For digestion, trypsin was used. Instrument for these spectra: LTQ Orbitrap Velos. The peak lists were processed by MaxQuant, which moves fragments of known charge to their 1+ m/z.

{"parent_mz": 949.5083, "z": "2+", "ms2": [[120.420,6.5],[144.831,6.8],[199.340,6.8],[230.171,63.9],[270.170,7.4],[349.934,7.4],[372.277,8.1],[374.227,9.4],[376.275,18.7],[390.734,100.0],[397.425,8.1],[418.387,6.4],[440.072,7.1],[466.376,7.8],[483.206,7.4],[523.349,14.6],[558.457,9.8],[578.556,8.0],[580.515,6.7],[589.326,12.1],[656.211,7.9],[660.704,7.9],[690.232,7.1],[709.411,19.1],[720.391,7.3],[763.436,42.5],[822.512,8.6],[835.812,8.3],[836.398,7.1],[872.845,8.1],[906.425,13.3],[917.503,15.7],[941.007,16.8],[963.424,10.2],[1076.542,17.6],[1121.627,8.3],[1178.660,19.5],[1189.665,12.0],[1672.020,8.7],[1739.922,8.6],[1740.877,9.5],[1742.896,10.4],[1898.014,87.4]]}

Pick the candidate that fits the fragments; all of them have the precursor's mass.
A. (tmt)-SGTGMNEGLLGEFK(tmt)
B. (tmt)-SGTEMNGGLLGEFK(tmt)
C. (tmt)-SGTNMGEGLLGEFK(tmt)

It is C, (tmt)-SGTNMGEGLLGEFK(tmt). How many b and y ions match? 8 for A, 7 for B and 10 for C.

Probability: 99%
Fragment ions:
m/z 376.28: y1
m/z 523.35: y2
m/z 709.41: y4
m/z 822.51: y5
m/z 1121.63: y8
m/z 1178.66: y9
m/z 374.23: b2
m/z 589.33: b4
m/z 906.43: b7
m/z 963.42: b8
m/z 1076.54: b9
m/z 941.01: parent-NH3++
m/z 1898.01: parent
m/z 230.17: intact tag